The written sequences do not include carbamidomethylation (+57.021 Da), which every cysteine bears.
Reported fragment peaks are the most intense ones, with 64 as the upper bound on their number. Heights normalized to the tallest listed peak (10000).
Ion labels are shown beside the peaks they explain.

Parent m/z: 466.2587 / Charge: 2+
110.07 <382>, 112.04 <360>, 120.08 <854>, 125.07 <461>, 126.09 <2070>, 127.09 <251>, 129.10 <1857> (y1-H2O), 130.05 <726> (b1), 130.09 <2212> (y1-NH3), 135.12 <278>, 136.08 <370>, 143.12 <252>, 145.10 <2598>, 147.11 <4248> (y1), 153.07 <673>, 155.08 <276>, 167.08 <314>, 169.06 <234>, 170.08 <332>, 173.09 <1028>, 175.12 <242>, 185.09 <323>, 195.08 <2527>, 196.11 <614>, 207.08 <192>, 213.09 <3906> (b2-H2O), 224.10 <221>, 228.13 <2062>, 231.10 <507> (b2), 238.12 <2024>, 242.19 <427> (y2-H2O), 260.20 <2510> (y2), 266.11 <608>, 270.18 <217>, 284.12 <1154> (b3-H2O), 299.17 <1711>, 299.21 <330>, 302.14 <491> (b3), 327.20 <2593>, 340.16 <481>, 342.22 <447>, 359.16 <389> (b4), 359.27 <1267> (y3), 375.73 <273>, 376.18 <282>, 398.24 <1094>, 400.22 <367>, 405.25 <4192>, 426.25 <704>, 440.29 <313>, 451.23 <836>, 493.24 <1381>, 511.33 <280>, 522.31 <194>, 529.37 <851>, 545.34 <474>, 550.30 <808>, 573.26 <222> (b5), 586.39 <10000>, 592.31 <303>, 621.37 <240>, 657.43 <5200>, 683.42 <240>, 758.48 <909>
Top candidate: [Acetyl]-STAGK[Malonyl]VIK (confidence 99%)
PTMs: acetylation on the N-terminus and malonylation on K5; Precursor error: +0.7 ppm; Matched intensity: 27%; Backbone bonds with an ion: 7 of 7; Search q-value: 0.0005; Precursor neutral mass: 930.503 Da

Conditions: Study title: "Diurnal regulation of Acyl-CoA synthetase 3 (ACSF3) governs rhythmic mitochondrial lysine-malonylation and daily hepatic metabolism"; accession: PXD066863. The sample was prepared from Mus musculus. Experimental condition: material: liver; genotype: Acsf3 knockdown (sh-Acsf3); time: 21 hour; extract: anti-malonyl-lysine antibody enrichment; spike-in: heavy SILAC liver reference mix. The digestion used trypsin. Acquisition: HCD on Orbitrap Exploris 480.